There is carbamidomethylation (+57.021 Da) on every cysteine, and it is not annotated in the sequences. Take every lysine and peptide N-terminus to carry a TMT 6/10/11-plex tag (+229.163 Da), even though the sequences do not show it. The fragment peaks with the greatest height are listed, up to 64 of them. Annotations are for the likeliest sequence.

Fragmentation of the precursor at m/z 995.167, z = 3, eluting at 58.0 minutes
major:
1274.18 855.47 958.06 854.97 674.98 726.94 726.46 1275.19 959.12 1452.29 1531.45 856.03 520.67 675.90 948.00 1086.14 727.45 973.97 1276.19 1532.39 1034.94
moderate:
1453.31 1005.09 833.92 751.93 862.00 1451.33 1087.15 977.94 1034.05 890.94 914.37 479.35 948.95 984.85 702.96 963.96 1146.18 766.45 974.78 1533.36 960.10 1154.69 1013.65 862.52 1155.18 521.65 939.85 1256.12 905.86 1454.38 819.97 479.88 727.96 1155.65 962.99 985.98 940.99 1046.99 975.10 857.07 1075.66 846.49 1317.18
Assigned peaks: 674.98 -> y4 | 958.06 -> y7 | 479.35 -> y7++ | 1086.14 -> y9 | 1452.29 -> y13 | 726.94 -> y13++ | 855.47 -> y16++ | 948.00 -> y18++ | 1046.99 -> y20++ | 1075.66 -> y21++ | 702.96 -> b5 | 833.92 -> b6 | 890.94 -> b7 | 1146.18 -> b10 | 1274.18 -> b11 | 1531.45 -> b14 | 766.45 -> b14++ | 977.94 -> b19++ | 1154.69 -> b23++ | 973.97 -> b8-H2O | 1256.12 -> b11-H2O | 675.90 -> y4 13C | 959.12 -> y7 13C | 974.78 -> b8-H2O 13C | 1087.15 -> y9 13C | 1275.19 -> b11 13C | 1453.31 -> y13 13C | 1532.39 -> b14 13C
Candidate: GEMGVMGTPGQP(ox)GSP(ox)GPVGAP(ox)GLP(ox)GEK, speculative
Precursor neutral mass: 2982.479 Da

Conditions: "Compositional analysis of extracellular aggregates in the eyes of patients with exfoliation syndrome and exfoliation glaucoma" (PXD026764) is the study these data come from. In terms of species, the sample is from Homo sapiens. Sample details: material: lens capsule; fraction: 21% acetonitrile elution step. Digestion was done with trypsin. Instrument: Orbitrap Fusion; fragmentation: CID. Fragment tolerance: 0.5 m/z.